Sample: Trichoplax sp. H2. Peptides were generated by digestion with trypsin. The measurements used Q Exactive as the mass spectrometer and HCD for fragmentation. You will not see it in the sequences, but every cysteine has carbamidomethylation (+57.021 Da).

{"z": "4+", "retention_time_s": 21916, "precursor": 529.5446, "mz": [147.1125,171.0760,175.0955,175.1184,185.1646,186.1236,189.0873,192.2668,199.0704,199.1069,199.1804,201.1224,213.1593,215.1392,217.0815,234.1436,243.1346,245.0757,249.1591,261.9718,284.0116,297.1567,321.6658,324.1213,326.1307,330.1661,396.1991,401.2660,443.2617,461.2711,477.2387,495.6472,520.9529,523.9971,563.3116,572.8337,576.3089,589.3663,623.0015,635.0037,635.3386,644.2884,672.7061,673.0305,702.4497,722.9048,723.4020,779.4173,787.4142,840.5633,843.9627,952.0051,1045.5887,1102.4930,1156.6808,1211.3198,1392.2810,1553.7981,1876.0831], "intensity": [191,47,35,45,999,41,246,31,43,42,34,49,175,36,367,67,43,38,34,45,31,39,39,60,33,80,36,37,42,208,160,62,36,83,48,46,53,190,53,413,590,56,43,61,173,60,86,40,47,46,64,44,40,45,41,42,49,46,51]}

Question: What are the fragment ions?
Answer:
147.1125 y1 +K
234.1436 y2 +S
461.2711 y5 +GGL
589.3663 y6 +K
702.4497 y7 +I
401.2660 y8(2+) +V
1045.5887 y10 +DE
572.8337 y11(2+) +V
722.9048 y14(2+) +GKD
787.4142 y15(2+) +E
843.9627 y16(2+) +L
952.0051 y18(2+) +SE
635.0037 y18(3+)
672.7061 y19(3+) +I
213.1593 b2 +VI
443.2617 y5-H2O
185.1646 a2
186.1236 internal GK
189.0873 internal SE-CO
199.0704 internal SE-H2O
201.1224 internal IS
215.1392 internal EL-CO
217.0815 internal SE
243.1346 internal EL
245.0757 internal DE
330.1661 internal ISE
635.3386 y18(3+) isotope
723.4020 y14(2+) isotope

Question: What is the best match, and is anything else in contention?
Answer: VISELEGKDVDEVIKGGLSK
ID confidence: 99%
Alternatives: none